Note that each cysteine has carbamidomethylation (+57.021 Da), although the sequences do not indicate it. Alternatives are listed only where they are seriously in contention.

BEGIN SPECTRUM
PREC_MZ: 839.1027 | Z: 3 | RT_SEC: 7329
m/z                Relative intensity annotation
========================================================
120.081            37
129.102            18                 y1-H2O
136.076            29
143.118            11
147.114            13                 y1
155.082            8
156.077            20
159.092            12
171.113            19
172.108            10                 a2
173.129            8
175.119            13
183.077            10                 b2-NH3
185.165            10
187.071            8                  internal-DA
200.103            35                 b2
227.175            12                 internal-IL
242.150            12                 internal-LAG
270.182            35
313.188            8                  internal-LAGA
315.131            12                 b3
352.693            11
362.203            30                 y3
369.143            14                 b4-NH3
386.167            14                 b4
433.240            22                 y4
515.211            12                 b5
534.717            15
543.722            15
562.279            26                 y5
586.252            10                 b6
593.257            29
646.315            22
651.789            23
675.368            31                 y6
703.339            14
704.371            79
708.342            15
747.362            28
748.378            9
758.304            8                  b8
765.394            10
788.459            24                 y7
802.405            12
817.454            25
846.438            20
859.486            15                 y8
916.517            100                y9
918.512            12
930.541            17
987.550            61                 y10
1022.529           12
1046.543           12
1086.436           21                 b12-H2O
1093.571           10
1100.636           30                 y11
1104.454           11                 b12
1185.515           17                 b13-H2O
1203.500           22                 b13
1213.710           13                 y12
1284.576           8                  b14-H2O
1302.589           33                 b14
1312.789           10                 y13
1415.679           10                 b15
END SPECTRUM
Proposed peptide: AQDAEAGDGTTSVVILAGALLEASQK
Posterior probability: 99%
Alternatives: none
Molecular formula: C106H179N29O41; Error: +2.0 ppm; Explained intensity: 53%; Backbone bonds with an ion: 19 of 25; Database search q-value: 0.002; Cleavage: one end was not made by the enzyme; Order taken from the database: A1-Q2, G7-D8, G9-S12, S24-Q25

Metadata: The protein sample was treated with trypsin for digestion. Instrument for these spectra: Q Exactive HF.